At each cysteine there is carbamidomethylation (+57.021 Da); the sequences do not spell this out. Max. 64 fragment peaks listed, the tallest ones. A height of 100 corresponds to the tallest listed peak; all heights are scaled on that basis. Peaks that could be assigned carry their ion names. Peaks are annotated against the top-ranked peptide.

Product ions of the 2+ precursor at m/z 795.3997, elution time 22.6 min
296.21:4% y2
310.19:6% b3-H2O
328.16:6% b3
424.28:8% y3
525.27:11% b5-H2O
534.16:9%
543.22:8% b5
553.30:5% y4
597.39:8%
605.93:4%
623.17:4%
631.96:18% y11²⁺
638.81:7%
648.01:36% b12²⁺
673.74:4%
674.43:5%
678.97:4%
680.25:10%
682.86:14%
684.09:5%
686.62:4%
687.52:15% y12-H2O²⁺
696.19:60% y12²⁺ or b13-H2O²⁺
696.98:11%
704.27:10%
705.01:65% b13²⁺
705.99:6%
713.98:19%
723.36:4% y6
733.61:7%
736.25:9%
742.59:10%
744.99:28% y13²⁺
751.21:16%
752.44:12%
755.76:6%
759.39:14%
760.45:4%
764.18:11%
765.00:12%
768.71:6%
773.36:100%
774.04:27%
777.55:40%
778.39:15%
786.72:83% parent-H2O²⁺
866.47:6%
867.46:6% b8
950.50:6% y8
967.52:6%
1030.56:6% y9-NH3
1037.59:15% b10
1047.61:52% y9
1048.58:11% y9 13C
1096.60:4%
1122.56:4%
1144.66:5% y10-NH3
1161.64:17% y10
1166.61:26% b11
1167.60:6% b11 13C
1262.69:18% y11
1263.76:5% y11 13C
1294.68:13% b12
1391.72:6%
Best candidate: TPETNPRAGLEKNY
Match probability: 99%
Modified residues: none; Molecular formula: C68H108N20O24; Error: +0.2 ppm; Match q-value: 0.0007; From protein: Plasminogen (PLG, P00747); Protein positions: 517-530; Organism: Homo sapiens; Order not shown by the fragments: P2-E3, R7-A8, G9-L10

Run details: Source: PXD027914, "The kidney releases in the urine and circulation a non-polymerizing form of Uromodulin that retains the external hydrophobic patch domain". The material is from Homo sapiens. Recorded for this sample: method: Orbitrap Fusion Lumos, chymotrypsin digest, CID. Digestion of the proteins employed chymotrypsin. Fragmentation mode: CID. Fragment masses are of low resolution, good to about 0.5 m/z.